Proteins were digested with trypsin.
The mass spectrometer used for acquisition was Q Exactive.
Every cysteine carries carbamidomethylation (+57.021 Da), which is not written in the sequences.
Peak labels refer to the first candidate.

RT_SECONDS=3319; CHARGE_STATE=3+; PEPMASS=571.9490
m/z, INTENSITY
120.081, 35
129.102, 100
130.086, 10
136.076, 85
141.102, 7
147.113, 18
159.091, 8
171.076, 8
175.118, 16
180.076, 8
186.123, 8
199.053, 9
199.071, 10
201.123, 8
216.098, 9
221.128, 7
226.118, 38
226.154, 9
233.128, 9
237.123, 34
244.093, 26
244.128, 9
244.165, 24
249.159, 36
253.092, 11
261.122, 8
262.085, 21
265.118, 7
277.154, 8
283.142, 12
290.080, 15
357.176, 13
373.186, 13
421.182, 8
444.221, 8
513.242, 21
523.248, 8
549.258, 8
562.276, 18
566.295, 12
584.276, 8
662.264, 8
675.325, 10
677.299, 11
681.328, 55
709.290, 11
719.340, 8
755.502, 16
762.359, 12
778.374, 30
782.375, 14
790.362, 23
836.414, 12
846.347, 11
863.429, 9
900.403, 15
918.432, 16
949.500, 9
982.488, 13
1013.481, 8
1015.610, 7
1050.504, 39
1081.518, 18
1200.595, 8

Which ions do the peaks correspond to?
147.113: y1
244.165: y2
244.128: y4^2
675.325: y6
790.362: y7
1081.518: y9
719.340: y12^2
277.154: b2
129.102: y1-H2O
130.086: y1-NH3
226.154: y2-H2O
373.186: b3-H2O
778.374: b6-H2O
249.159: a2
357.176: internal-INE
136.076: immonium Y

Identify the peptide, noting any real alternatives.
YINEIYKDSTENPK
Certainty: secure, 99%

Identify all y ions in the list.
y1, y2, y4, y6, y7, y9 and y12.

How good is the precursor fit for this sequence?
The error is -0.3 ppm, given a calculated m/z of 571.9492.

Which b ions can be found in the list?
b2.